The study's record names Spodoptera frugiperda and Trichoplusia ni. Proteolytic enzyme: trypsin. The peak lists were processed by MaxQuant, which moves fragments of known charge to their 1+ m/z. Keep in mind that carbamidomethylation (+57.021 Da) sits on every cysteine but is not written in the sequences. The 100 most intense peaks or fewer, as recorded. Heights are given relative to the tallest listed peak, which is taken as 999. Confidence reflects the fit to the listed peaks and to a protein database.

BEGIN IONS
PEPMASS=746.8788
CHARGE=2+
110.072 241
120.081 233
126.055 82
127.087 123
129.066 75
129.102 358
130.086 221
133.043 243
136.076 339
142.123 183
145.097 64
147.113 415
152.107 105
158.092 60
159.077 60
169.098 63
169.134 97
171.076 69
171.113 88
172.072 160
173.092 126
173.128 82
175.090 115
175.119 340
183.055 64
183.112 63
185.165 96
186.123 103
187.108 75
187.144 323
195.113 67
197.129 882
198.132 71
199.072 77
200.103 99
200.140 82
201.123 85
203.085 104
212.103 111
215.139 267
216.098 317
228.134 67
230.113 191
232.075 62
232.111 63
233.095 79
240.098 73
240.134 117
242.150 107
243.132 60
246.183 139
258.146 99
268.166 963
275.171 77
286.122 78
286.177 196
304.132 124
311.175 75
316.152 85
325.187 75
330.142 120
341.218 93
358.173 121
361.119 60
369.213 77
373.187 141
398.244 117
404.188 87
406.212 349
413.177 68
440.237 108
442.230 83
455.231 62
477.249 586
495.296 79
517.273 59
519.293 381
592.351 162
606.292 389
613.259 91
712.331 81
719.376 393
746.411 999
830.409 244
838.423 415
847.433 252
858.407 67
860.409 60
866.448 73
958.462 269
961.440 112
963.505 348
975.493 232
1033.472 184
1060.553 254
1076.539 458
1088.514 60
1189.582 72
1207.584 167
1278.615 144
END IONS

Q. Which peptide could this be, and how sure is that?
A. LTAMTQQLEACVK
Confidence: 99%

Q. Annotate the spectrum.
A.
- y1-H2O+, 129.102
- y1-NH3+, 130.086
- Imm-C(cam), 133.043
- int(TA-CO), 145.097
- y1+, 147.113
- int(TA), 173.092
- int(AM-CO), 175.090
- a2+, 187.144
- b2-H2O+, 197.129
- b2-H2O+ isotope, 198.132
- int(AM), 203.085
- int(TQ-H2O), 212.103
- b2+, 215.139
- int(TQ), 230.113
- int(AC), 232.075
- int(MT), 233.095
- int(QL), 242.150
- int(LE), 243.132
- y2+, 246.183
- b3-H2O+, 268.166
- int(TAM-H2O), 286.122
- b3+, 286.177
- int(TAM), 304.132
- int(TQQ), 358.173
- int(EAC), 361.119
- y3+, 406.212
- int(QLEA), 442.230
- y4+, 477.249
- y5+, 606.292
- y6+, 719.376
- y7-NH3+, 830.409
- y7+, 847.433
- y8-NH3+, 958.462
- y8+, 975.493
- y9+, 1076.539
- y10+, 1207.584
- y11+, 1278.615

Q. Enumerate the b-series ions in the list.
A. b2 and b3.

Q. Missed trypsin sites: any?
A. No missed cleavages.

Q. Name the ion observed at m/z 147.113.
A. m/z 147.113 corresponds to y1+, i.e. the last residue (K), charge 1+.